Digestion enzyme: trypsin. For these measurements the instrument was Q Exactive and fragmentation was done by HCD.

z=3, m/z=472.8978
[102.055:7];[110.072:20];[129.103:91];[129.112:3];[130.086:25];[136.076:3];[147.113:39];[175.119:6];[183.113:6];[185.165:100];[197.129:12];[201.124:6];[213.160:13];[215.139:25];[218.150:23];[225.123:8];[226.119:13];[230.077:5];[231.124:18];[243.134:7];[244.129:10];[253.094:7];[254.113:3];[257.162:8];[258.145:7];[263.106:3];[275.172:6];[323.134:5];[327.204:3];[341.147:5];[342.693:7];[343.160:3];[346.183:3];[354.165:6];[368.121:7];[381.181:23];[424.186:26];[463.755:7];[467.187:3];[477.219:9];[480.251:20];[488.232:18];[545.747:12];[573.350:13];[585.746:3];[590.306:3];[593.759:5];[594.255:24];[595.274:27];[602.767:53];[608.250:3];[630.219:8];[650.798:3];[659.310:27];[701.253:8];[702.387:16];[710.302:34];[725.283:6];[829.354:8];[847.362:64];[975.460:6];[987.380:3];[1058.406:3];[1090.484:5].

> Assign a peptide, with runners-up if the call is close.
VINDKHDDVM[Dioxidation]AK
Confidence: fairly high, 90%
Could also be: -

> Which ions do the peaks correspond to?
y(1)+: 147.113
y(2)+: 218.150
y(3)+: 381.181
y(4)+: 480.251
y(5)+: 595.274
y(6)+: 710.302
y(7)+: 847.362
y(7)++: 424.186
y(8)+: 975.460
y(8)++: 488.232
y(9)+: 1090.484
y(9)++: 545.747
y(10)++: 602.767
y(11)++: 659.310
b(2)+: 213.160
b(3)+: 327.204
y(1)-H2O+: 129.103
y(1)-NH3+: 130.086
y(2)-NH3+: 201.124
y(7)-H2O+: 829.354
y(10)-H2O++: 593.759
y(10)-NH3++: 594.255
y(11)-NH3++: 650.798
a(2)+: 185.165
internal ND: 230.077
internal DK: 244.129
internal HD: 253.094
internal VM[Dioxidation]: 263.106
internal IND: 343.160
internal HDD: 368.121
internal HDDV: 467.187
Imm-H: 110.072

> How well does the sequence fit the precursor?
Theory gives m/z 472.8978; the error is then +0.1 ppm.